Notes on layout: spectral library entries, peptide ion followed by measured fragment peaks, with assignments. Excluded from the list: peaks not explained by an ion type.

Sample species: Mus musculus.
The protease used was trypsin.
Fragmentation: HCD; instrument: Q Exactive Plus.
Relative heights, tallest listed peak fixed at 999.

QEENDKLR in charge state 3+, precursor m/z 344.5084
84.045, 999 imm E-H2O
84.081, 445 imm K-NH3
86.097, 293 imm L/I
87.056, 64 imm N
88.040, 117 imm D
101.071, 112 a1
102.055, 294 imm E
112.087, 86 imm R-NH3
158.093, 564 y1-NH3
175.119, 450 y1
200.139, 74 y3-NH3 2+
240.098, 94 b2-H2O
241.082, 167 b2-NH3
266.167, 52 y4 2+
288.203, 621 y2
314.675, 57 y5-NH3 2+
323.189, 76 y5 2+
338.505, 70 precursor-H2O 3+
369.140, 60 b3-H2O
378.704, 243 y6-H2O 2+
387.709, 61 y6 2+
416.298, 259 y3
443.225, 126 y7-H2O 2+
483.180, 66 b4-H2O
531.325, 169 y4
628.338, 55 y5-NH3
645.371, 90 y5
Match probability: 99%

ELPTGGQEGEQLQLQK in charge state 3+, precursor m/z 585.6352
129.102, 637 y1-H2O
130.086, 458 y1-NH3
147.113, 658 y1
215.139, 999 a2
216.098, 176 int TGG
225.123, 170 b2-H2O
243.134, 187 b2
257.160, 168 y2-H2O
258.145, 383 y2-NH3
275.171, 198 y2
313.151, 147 int PTGG
315.129, 139 int GQE
388.257, 364 y3
441.207, 312 int PTGGQ
499.294, 330 y4-NH3
516.315, 355 y4
570.251, 225 int PTGGQE
629.404, 378 y5
740.432, 235 y6-NH3
757.466, 205 y6
886.501, 140 y7
943.530, 269 y8
Match probability: 99%

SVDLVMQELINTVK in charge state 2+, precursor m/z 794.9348
129.102, 39 y1-H2O
147.113, 91 y1
159.113, 416 a2
185.164, 38 int LV-CO
187.107, 319 b2
201.123, 163 int TV
213.160, 31 int LV
216.097, 37 int NT
229.118, 201 int DL
246.181, 36 y2
260.105, 25 int MQ
302.134, 999 b3
328.185, 113 int VDL
347.226, 26 y3
387.224, 189 a4
389.148, 33 int MQE
397.209, 72 b4-H2O
415.217, 347 b4
444.243, 33 y4-NH3
461.272, 255 y4
486.295, 32 a5
496.274, 55 b5-H2O
514.286, 42 b5
574.352, 131 y5
687.438, 128 y6
816.482, 171 y7
926.525, 38 y8-H2O
927.512, 145 y8-NH3
944.539, 126 y8
1057.573, 34 y9-H2O
1075.579, 514 y9
1174.639, 252 y10
1287.719, 37 y11
1402.772, 51 y12
Match probability: 99%

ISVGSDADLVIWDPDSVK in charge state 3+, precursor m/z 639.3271
147.113, 92 y1
159.092, 210 imm W
173.129, 39 a2
201.123, 124 b2
213.087, 44 int DP
282.109, 40 int PDS-H2O
282.182, 27 b3-H2O
300.118, 51 int PDS
300.169, 28 int IW
333.214, 159 y3
399.187, 34 int PDSV
415.193, 34 y7-NH3 2+
448.238, 25 y4
527.283, 35 y5-H2O
545.292, 999 y5
612.293, 39 b7-H2O
630.308, 44 b7
660.320, 308 y6
727.321, 178 b8-H2O
745.336, 306 b8
840.407, 49 b9-H2O
846.400, 542 y7
858.418, 90 b9
959.484, 420 y8
1058.546, 36 y9
1059.557, 46 y9 isotope
Match probability: 99%

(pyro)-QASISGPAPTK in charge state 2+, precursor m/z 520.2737
84.045, 92 a1
84.081, 187 imm K-NH3
86.097, 999 imm L/I
129.102, 298 y1-H2O
130.086, 113 y1-NH3
147.113, 189 y1
155.081, 55 a2
171.113, 46 int PT-CO
173.128, 337 int SI-CO
183.077, 52 b2
199.107, 50 int PT
201.123, 125 int SI
242.113, 82 a3
248.159, 47 y2
258.145, 53 int ISG
270.108, 70 b3
288.155, 60 int SIS
327.203, 57 y3-H2O
345.213, 535 y3
355.197, 137 a4
365.183, 68 b4-H2O
383.191, 64 b4
470.220, 79 b5
513.301, 132 y5
570.323, 314 y6
657.355, 726 y7
Match probability: 99%

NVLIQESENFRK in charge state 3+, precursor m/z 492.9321
102.055, 277 imm E
120.081, 455 imm F
129.102, 640 y1-H2O
129.111, 50 imm R
130.086, 127 y1-NH3
147.112, 271 y1
186.123, 999 a2
214.118, 269 b2
510.246, 52 y8-H2O 2+
510.743, 135 y8-NH3 2+
519.253, 61 y8 2+
564.323, 122 y4
575.793, 124 y9 2+
780.398, 269 y6
909.438, 355 y7
1020.476, 103 y8-NH3
1037.502, 304 y8
Match probability: 99%